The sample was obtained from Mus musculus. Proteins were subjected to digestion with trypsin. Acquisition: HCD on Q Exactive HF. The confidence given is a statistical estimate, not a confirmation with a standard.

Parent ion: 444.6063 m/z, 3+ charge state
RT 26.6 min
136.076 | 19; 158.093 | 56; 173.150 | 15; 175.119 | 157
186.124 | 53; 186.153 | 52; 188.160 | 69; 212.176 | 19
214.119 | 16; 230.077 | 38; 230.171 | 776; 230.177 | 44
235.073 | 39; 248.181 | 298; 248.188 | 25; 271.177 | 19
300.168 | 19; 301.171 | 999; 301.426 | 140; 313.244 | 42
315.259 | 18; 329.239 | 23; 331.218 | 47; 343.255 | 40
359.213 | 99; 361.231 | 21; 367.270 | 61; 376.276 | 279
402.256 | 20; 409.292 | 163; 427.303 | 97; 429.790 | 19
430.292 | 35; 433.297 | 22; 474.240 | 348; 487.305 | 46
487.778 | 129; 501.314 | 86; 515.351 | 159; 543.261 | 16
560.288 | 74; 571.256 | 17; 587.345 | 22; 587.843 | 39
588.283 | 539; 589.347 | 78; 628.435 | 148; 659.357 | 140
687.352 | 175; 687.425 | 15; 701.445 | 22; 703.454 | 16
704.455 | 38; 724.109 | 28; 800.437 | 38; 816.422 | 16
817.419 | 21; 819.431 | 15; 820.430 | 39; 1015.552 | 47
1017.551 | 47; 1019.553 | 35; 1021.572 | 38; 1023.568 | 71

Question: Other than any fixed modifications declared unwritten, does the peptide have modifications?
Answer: Yes - a TMT 6/10/11-plex tag on the N-terminus and a TMT 6/10/11-plex tag on K7.

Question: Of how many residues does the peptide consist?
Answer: 7 residues.

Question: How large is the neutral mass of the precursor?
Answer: Taking the proton mass 1.00728 off the m/z and then multiplying by 3 gives 1330.797 Da.

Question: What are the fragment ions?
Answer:
y1 +K[+229.1629] 376.276
y5²⁺ 429.790
y6²⁺ +D 487.305
b1 +[+229.1629]-E 359.213
b2 +D 474.240
b3 +N 588.283
b4 +V 687.352
b5 +I 800.437
y2-NH3 515.351
y3-NH3 628.435
b3-NH3 571.256
a1 331.218
a3 560.288
a4 659.357
cleaved tag 230.171

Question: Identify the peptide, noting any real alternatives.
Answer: [+229.1629]-EDNVIRK[+229.1629]
Probability: 0.99